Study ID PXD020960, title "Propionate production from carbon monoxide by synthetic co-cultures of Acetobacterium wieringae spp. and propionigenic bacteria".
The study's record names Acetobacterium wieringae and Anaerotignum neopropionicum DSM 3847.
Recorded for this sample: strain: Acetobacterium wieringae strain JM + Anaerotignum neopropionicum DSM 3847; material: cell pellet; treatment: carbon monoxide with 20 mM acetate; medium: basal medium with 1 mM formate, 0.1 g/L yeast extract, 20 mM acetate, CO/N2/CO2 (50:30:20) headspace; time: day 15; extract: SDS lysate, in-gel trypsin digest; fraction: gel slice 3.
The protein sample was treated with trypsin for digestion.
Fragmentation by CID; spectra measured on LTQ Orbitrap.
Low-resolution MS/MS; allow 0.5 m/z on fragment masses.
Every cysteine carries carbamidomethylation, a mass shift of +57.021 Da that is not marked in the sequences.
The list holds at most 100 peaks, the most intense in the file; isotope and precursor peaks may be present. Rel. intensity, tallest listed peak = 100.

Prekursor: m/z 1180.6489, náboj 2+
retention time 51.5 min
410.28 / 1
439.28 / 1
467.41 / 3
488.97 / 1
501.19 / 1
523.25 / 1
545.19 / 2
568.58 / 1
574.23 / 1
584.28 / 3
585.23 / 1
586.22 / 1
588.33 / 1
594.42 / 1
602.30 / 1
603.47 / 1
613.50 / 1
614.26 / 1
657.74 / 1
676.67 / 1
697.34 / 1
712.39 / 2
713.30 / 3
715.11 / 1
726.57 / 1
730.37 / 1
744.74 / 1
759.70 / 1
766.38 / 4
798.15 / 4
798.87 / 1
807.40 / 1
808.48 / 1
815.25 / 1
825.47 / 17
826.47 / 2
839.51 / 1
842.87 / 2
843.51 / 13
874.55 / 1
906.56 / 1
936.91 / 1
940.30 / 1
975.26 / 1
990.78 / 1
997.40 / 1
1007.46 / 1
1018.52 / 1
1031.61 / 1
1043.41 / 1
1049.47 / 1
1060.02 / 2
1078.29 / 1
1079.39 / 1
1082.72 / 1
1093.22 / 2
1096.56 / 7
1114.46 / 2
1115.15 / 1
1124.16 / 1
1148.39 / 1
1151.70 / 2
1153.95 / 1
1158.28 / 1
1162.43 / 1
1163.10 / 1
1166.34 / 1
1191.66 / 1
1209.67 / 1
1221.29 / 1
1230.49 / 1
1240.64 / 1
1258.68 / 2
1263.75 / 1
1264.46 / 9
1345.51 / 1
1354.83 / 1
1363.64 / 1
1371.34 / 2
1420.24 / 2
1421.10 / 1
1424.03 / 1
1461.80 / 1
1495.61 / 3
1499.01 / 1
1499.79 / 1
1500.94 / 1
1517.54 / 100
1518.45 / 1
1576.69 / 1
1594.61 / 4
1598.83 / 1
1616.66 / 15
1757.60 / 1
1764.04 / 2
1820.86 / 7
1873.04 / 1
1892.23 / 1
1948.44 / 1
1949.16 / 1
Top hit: IQGIGAGFVPGVLNTAVYDEVIK (0.99)
Elemental formula: C109H174N26O32; Monoisotopic mass: 2359.2787 Da; Error: +1.9 ppm; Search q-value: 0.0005; Precursor neutral mass: 2359.283 Da; Order not fixed by the main ion series: I1-Q2, G3-A6, G7-F8, P10-V12, N14-A16, Y18-K23
Labelled peaks:
* 766.38 = y(6)
* 1151.70 = y(10)
* 1264.46 = y(11)
* 1517.54 = y(14)
* 1616.66 = y(15)
* 1820.86 = y(17)
* 1060.02 = y(21)++
* 843.51 = b(9)
* 1096.56 = b(12)
* 1495.61 = b(16)
* 1594.61 = b(17)
* 825.47 = b(9)-H2O
* 1518.45 = y(14) M+1